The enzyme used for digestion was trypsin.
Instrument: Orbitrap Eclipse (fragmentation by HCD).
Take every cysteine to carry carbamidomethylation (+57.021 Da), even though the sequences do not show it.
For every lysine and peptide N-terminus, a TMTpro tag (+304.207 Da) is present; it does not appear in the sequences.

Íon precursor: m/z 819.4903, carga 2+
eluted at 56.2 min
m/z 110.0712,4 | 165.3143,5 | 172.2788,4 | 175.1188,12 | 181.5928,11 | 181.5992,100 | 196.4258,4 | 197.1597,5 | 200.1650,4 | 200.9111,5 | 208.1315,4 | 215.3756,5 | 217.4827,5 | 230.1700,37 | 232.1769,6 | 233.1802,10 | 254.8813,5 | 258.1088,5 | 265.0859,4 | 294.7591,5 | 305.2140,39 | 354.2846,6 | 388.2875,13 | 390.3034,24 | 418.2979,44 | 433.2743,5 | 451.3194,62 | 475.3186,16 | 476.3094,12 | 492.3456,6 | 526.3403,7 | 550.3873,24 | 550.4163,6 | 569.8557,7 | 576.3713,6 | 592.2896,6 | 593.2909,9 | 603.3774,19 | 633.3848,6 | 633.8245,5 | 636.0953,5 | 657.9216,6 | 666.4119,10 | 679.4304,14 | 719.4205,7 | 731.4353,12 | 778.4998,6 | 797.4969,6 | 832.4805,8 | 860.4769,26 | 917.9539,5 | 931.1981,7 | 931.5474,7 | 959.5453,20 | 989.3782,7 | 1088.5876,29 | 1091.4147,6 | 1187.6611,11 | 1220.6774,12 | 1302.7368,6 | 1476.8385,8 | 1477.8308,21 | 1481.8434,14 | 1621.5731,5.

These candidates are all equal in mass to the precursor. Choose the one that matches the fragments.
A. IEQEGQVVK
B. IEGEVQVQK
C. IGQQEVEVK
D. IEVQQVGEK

C (IGQQEVEVK). Matches among the b and y ions: 6 for A, 5 for B, 13 for C and 4 for D.

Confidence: confident
Ions assigned: 305.2140 -> cleaved tag, 390.3034 -> a1, 418.2979 -> b1, 451.3194 -> y1, 475.3186 -> b2, 550.3873 -> y2, 603.3774 -> b3, 679.4304 -> y3, 731.4353 -> b4, 778.4998 -> y4, 832.4805 -> a5, 860.4769 -> b5, 931.5474 -> a6, 959.5453 -> b6, 1088.5876 -> b7, 1187.6611 -> b8, 1220.6774 -> y8